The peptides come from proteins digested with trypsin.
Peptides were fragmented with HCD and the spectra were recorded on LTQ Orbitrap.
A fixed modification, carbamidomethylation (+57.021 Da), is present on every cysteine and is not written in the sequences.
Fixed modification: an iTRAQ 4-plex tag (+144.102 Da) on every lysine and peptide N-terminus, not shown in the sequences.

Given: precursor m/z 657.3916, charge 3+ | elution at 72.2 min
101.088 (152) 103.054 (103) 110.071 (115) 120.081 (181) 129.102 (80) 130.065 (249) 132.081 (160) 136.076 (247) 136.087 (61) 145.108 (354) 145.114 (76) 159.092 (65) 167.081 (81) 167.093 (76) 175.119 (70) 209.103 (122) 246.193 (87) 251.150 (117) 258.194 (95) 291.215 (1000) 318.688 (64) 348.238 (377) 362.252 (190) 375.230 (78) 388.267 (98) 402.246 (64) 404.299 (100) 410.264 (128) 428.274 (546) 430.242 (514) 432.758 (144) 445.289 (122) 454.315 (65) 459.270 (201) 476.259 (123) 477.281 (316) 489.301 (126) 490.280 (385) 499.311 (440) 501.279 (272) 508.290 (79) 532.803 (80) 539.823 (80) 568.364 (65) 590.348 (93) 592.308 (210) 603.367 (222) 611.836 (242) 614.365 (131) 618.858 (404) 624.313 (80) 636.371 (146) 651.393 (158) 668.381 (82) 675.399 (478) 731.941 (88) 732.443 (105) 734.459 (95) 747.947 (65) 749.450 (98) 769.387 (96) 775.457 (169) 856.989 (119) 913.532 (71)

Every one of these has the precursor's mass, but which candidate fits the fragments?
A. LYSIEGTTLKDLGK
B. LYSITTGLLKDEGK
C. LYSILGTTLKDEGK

Select C (LYSILGTTLKDEGK).

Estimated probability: 99%
Matched peaks: 136.076: imm. Y, 145.108: cleaved tag, 258.194: b1, 291.215: y1, 348.238: y2, 432.758: y5++, 459.270: y3-H2O, 477.281: y3, 489.301: y6++, 490.280: b3-H2O, 508.290: b3, 539.823: y7++, 590.348: y8++, 592.308: y4, 603.367: b4-H2O, 618.858: y9++, 651.393: prec-H2O+++, 675.399: y10++, 731.941: y11++, 732.443: y11++ isotope, 734.459: b5, 775.457: y12++, 856.989: y13++